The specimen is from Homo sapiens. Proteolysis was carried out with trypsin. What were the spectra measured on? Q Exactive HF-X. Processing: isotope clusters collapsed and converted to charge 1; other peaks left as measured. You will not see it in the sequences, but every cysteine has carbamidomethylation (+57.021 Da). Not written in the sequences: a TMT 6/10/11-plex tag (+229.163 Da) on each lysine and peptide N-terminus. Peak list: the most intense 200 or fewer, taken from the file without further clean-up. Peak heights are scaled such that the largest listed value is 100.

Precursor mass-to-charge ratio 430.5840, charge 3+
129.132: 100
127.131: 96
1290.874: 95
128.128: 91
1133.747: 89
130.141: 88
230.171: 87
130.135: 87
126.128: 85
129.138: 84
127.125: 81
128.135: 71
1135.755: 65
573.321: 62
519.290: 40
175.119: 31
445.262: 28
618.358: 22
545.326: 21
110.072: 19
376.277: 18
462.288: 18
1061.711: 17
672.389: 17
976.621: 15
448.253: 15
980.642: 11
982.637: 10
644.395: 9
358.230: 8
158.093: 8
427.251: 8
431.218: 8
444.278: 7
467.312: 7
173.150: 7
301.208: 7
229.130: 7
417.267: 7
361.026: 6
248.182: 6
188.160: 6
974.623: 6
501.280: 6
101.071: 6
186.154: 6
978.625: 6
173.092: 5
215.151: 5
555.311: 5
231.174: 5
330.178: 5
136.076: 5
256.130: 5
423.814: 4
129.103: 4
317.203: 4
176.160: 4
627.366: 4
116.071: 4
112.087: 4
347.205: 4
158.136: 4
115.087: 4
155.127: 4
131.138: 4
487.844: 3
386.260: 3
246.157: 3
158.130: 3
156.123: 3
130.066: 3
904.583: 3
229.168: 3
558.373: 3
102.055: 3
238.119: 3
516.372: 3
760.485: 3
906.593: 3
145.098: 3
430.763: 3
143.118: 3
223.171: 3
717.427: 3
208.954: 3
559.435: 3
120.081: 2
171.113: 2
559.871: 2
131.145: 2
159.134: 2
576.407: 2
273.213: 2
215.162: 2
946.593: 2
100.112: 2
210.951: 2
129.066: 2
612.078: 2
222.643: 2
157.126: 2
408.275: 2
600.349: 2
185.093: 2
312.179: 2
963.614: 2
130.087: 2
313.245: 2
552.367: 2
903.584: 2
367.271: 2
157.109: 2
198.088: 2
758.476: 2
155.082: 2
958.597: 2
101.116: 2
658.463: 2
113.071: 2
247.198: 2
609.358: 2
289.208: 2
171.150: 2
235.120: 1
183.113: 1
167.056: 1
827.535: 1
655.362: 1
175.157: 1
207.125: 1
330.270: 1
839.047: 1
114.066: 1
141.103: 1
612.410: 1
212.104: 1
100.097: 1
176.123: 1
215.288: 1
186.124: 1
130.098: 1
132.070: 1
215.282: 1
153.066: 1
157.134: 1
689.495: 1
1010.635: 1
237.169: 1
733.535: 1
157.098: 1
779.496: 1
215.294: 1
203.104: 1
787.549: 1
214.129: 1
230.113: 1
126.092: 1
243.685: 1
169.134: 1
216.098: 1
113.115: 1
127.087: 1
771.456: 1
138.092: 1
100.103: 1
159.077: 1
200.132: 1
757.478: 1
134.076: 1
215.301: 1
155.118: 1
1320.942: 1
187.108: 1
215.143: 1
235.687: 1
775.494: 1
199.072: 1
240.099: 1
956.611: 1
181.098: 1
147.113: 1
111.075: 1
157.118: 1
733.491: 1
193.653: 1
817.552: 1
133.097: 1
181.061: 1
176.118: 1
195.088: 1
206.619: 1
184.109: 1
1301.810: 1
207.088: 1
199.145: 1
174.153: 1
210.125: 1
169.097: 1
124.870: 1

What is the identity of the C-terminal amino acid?
It is arginine (R).

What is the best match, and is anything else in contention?
1) AGSQVVATTAR (99%)

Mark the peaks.
175.119 -> y1+, 246.157 -> y2+, 347.205 -> y3+, 448.253 -> y4+, 519.290 -> y5+, 618.358 -> y6+, 717.427 -> y7+, 301.208 -> b1+, 358.230 -> b2+, 445.262 -> b3+, 573.321 -> b4+, 672.389 -> b5+, 771.456 -> b6+, 157.109 -> y1-H2O+, 158.093 -> y1-NH3+, 229.130 -> y2-NH3+, 330.178 -> y3-NH3+, 501.280 -> y5-H2O+, 600.349 -> y6-H2O+, 427.251 -> b3-H2O+, 555.311 -> b4-H2O+, 655.362 -> b5-NH3+, 273.213 -> a1+, 417.267 -> a3+, 545.326 -> a4+, 644.395 -> a5+, 101.071 -> imm Q, 112.087 -> imm R-NH3, 230.171 -> intact tag, 126.128 -> reporter, 127.125 -> reporter, 127.131 -> reporter, 128.128 -> reporter, 128.135 -> reporter, 129.132 -> reporter, 129.138 -> reporter, 130.135 -> reporter, 130.141 -> reporter, 131.138 -> reporter, 131.145 -> reporter, 176.123 -> y1+ isotope, 231.174 -> intact tag isotope